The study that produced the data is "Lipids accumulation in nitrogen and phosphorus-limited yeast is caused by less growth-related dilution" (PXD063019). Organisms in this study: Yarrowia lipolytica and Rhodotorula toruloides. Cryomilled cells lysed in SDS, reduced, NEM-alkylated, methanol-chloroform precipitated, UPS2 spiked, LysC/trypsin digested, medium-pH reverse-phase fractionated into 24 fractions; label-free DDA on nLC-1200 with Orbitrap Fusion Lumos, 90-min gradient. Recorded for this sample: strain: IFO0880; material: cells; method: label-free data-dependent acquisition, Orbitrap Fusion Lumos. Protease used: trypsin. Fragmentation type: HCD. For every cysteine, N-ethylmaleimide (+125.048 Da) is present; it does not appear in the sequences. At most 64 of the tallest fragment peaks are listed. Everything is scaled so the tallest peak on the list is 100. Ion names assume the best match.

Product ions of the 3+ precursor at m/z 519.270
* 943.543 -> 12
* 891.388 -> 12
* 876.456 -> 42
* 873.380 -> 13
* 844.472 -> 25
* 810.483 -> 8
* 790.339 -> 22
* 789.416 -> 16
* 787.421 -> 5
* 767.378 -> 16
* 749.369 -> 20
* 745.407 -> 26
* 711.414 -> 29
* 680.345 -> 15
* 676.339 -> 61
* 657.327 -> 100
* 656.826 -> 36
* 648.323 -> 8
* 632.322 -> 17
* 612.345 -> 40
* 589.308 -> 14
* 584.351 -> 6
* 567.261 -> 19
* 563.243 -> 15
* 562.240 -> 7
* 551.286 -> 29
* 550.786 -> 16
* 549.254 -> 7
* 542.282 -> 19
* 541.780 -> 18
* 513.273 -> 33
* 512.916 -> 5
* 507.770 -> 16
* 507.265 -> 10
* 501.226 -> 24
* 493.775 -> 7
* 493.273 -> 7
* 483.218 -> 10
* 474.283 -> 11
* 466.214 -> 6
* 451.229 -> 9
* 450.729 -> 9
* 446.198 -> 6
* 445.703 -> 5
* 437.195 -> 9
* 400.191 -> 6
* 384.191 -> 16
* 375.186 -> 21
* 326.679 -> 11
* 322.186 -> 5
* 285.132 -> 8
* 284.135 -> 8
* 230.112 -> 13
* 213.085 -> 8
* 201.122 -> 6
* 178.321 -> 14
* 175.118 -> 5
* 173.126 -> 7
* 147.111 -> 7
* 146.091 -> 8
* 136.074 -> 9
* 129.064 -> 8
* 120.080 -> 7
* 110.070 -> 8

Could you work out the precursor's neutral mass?
1554.788 Da, which is the difference m/z − 1.00728 multiplied by 3.

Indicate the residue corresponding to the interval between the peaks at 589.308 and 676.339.
The difference is 87.031, which corresponds to serine (S), residue mass 87.032.

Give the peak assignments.
y5 at 676.339; y7 at 876.456; b7-H2O²⁺ at 375.186; b7-H2O at 749.369; b5 at 567.261; y6 at 789.416; b7 at 767.378; b7²⁺ at 384.191; b6 at 680.345; y4 at 589.308; y3 at 474.283; b5²⁺ at 284.135; Imm-H at 110.070; b5-H2O at 549.254; b4 at 466.214; y1 at 175.118

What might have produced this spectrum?
RHGDTLSLSDLWR
Estimated confidence: confident, 99%
Could also be: -

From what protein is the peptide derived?
Small RNA 2'-O-methyltransferase (FGENESH: predicted gene_15.50, A0A0K3CPK1, Rhodotorula toruloides), residues 502 to 514.

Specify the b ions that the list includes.
b4, b5, b6 and b7.

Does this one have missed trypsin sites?
It contains 1, located after R1.